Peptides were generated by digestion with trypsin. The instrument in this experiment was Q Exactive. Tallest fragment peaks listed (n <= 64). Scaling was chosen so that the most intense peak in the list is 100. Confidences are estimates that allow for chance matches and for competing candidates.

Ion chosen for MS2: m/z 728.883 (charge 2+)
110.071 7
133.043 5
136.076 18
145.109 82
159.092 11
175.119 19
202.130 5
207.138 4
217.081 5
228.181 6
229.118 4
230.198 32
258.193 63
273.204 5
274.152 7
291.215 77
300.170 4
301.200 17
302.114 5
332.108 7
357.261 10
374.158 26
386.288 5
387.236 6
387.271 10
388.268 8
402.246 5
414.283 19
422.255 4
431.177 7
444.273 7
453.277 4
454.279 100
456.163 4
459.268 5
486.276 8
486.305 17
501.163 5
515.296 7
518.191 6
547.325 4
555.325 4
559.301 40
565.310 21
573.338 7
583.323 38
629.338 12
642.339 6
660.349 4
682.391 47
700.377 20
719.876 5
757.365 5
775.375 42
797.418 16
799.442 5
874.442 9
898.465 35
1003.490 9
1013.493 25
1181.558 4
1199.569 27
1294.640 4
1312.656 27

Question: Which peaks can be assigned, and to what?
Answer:
y1 +K(+144.10): 291.215
y2 +Y: 454.279
y3 +E: 583.323
y4 +V: 682.391
y5 +D: 797.418
y6 +T: 898.465
y7 +D: 1013.493
y8 +W: 1199.569
b1 +(+144.10)-L: 258.193
b2 +W: 444.273
b3 +D: 559.301
b4 +T: 660.349
b5 +D: 775.375
b6 +V: 874.442
b7 +E: 1003.490
y1-H2O: 273.204
y3-H2O: 565.310
y8-H2O: 1181.558
b4-H2O: 642.339
b5-H2O: 757.365
a1: 230.198
precursor-H2O^2: 719.876
int. DT: 217.081
int. VE: 229.118
int. WD: 302.114
int. DTD: 332.108
int. DTDV: 431.177
int. WDTD: 518.191
Y immonium: 136.076
W immonium: 159.092
intact tag: 145.109

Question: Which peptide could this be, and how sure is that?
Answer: (+144.10)-LWDTDVEYK(+144.10) (almost certain)